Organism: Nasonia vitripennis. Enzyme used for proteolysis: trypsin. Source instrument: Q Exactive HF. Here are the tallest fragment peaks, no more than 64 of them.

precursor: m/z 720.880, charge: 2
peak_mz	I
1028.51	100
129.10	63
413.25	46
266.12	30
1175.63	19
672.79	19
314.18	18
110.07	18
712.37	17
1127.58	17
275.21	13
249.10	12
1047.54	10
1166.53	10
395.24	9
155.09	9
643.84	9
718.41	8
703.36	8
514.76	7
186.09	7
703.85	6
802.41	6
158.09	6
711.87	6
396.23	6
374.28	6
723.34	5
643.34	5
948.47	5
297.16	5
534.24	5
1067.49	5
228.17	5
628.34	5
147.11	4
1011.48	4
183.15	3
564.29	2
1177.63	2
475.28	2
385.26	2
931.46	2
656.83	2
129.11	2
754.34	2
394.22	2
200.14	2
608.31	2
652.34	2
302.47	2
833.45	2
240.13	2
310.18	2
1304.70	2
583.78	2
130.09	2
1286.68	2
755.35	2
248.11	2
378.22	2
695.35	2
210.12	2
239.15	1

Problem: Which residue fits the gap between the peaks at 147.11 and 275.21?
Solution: Taking the difference yields 128.10, in agreement with lysine (K), residue mass 128.09.

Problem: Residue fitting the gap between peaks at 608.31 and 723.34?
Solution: Observed 115.03, residue mass 115.03, matched to aspartate (D).

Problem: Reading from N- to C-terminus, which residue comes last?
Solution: Lysine, written K.

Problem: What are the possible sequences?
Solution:
1) HQKVDDTNEVKK (prob. 0.90)

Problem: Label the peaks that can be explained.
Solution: 110.07 [Imm-H] | 129.10 [y1-H2O] | 130.09 [y1-NH3] | 147.11 [y1] | 248.11 [b2-H2O] | 249.10 [b2-NH3] | 266.12 [b2] | 275.21 [y2] | 374.28 [y3] | 394.22 [b3] | 475.28 [b4-H2O] | 534.24 [b9++] | 583.78 [b10++] | 608.31 [b5] | 643.34 [y11-H2O++] | 643.84 [y11-NH3++] | 652.34 [y11++] | 711.87 [prec-H2O++] | 712.37 [prec-NH3++] | 718.41 [y6] | 723.34 [b6] | 833.45 [y7] | 948.47 [y8] | 1047.54 [y9] | 1067.49 [b9] | 1166.53 [b10] | 1175.63 [y10]

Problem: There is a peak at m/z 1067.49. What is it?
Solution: Assignment for m/z 1067.49: b9, i.e. the first 9 residues (HQKVDDTNE), charge 1+.